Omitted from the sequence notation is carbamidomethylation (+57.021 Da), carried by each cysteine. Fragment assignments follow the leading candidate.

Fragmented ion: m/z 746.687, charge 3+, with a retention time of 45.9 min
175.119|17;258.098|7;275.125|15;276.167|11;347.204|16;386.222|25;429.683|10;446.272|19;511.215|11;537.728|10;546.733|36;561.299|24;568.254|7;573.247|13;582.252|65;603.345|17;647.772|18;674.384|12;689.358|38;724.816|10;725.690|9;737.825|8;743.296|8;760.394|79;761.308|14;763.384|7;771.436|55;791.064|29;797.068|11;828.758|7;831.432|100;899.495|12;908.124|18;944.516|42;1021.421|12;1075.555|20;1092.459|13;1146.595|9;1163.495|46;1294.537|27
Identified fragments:
- y8, 831.432
- y7, 760.394
- b11^2+, 582.252
- b11, 1163.495
- y9, 944.516
- y6, 689.358
- b10^2+, 546.733
- b12, 1294.537
- y5, 561.299
- y10, 1075.555
- y4, 446.272
- b12^2+, 647.772
- y1, 175.119
- y3, 347.204
- b7, 761.308
- b11-H2O^2+, 573.247
- b10, 1092.459
- b9, 1021.421
- y2, 276.167
- b9^2+, 511.215
- b10-H2O^2+, 537.728
- b8^2+, 429.683
- y11, 1146.595
- b7-H2O, 743.296
Leading candidate: ADRDESSPYAAMLAAQDVATR
Estimated confidence: 99%
Calculated mass: 2237.0383 Da | Bond coverage: 14 of 20 | Measured neutral mass: 2237.039 Da | Order taken from the database: A1-S7

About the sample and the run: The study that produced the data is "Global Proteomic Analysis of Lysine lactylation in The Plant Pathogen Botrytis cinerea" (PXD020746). Sample details: organism: Botrytis cinerea; strain: B05.10; material: mycelium; genotype: wild type; medium: YEPD; extract: anti-lactyllysine enriched tryptic peptides. The enzyme used for digestion was trypsin. The fragmentation method was HCD, and the measurements were made on Q Exactive HF.